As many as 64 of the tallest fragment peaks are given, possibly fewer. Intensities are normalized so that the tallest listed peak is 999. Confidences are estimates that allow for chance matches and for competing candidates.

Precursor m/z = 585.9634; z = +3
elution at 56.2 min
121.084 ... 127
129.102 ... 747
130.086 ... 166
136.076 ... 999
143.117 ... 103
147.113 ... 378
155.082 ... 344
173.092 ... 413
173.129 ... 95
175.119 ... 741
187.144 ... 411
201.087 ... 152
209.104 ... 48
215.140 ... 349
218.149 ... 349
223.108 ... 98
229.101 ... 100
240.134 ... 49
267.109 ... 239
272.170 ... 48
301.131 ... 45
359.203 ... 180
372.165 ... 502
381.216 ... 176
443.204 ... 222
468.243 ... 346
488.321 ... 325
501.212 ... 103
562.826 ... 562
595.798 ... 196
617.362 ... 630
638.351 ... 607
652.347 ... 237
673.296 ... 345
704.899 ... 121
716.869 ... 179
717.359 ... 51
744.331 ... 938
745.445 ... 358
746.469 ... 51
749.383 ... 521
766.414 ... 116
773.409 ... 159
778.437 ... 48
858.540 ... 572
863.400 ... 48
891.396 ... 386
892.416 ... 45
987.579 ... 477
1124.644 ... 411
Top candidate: AYHATEAFVQGLSYAK
Probability correct: 99%
Runners-up: none
Formula: C81H118N20O24; Calculated mass: 1754.8628 Da; Explained intensity: 53%; Bonds covered: 11 of 15; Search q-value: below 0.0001; Order not shown by the fragments: A1-H3, T5-E6, G11-L12
Peak assignments: 136.076 Imm-Y | 744.331 b_7 | 129.102 y_1-H2O | 638.351 y_6 | 749.383 y_7-NH3 | 372.165 b_3 | 173.092 int(AT) | 891.396 b_8 | 147.113 y_1 | 218.149 y_2 | 468.243 y_4 | 673.296 b_6 | 155.082 int(AT-H2O) | 443.204 b_4 | 381.216 y_3 | 130.086 y_1-NH3 | 201.087 int(EA) | 766.414 y_7 | 209.104 int(HA) | 863.400 a_8 | 301.131 int(YH)

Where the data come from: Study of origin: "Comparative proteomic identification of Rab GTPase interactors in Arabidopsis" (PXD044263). Source organism: Arabidopsis thaliana. Sample conditions: strain: Col-0; material: roots; treatment: naphthyl acetic acid; dose: 5 µM; time: 3 days after treatment (17 days growth); medium: 0.3x Murashige and Skoog, 1% sucrose, liquid; extract: anti-GFP co-immunoprecipitation of crosslinked microsomes. Protease: trypsin. Acquisition instrument: Q Exactive.